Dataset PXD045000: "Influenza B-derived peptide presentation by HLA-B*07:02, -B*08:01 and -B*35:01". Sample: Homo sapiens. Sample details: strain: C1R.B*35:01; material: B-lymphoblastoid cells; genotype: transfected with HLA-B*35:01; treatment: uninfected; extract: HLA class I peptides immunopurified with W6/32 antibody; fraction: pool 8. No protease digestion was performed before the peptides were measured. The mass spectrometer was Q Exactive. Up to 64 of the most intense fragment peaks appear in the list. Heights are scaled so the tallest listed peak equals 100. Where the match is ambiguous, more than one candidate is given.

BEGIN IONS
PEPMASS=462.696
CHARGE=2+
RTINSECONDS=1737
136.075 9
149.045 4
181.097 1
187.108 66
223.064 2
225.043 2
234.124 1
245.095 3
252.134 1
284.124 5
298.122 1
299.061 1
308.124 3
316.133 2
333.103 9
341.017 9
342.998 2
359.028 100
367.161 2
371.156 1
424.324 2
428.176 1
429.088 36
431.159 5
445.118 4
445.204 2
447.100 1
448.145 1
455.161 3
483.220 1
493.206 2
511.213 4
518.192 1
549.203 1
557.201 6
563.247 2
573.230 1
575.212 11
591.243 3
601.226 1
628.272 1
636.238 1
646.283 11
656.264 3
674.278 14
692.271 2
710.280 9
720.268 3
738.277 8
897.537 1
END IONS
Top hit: M[Oxidation]PADSGYPA 99%
Mods: oxidation on M1 | Molecular formula: C39H57N9O15S | Matched intensity: 44% | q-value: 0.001 | Taxon: Homo sapiens | Precursor neutral mass: 923.377 Da | Residues the ladder does not order: M1-P2, P8-A9
Peaks accounted for: y2 +PA 187.11 | b2 +M[Oxidation]P 245.10 | b3 +A 316.13 | b4 +D 431.16 | b5 +S 518.19 | b6 +G 575.21 | b7 +Y 738.28 | y6-H2O 591.24 | b2-CH4SO 181.10 | b3-CH4SO 252.13 | b3-H2O 298.12 | b4-CH4SO 367.16 | b6-CH4SO 511.21 | b6-H2O 557.20 | b7-CH4SO 674.28 | b7-H2O 720.27 | a7 710.28 | int PAD 284.12 | int SGY 308.12 | int PADS 371.16 | int PADSG 428.18 | imm(Y) 136.08